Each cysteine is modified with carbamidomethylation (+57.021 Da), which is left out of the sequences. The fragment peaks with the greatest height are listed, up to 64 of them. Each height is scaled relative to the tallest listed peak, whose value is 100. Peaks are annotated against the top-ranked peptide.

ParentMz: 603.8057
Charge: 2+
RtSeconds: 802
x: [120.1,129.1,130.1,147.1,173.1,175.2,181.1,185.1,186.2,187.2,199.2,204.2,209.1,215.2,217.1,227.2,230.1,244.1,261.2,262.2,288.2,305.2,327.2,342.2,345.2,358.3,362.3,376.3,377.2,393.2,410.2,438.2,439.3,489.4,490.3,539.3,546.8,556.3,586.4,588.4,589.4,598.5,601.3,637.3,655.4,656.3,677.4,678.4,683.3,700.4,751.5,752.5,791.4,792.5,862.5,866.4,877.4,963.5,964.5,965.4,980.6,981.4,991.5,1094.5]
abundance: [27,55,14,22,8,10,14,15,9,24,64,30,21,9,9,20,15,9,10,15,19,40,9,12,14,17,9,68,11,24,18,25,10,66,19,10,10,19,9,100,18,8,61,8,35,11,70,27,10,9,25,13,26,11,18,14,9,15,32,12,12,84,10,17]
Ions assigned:
y1	147.1
y2	204.2
y3	305.2
y4	376.3
y5	489.4
y6	588.4
y7	751.5
y9	980.6
y10^2+	539.3
b2	227.2
b3	342.2
y1-H2O	129.1
y2-NH3	187.2
y3-NH3	288.2
y4-H2O	358.3
b2-H2O	209.1
b4-H2O	438.2
b5-H2O	601.3
b6-H2O	700.4
a2	199.2
y4 isotope	377.2
y5 isotope	490.3
y6 isotope	589.4
y7 isotope	752.5
First choice: EPDNYVIATGK
How sure: 99%
PTMs: none; Mass error: +3.3 ppm; Intensity explained: 52%; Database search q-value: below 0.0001; Residues the ladder does not order: none

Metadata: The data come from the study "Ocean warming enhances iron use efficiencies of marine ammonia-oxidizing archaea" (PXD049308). Species: Nitrosopumilus maritimus SCM1. Conditions of this sample: strain: SCM1; material: whole cells; medium: trace metal clean medium with 1 mM ammonia. Peptides were generated by digestion with trypsin. Tandem mass spectra were obtained on Orbitrap Fusion. Fragments were measured at unit resolution, so match them within 0.5 m/z.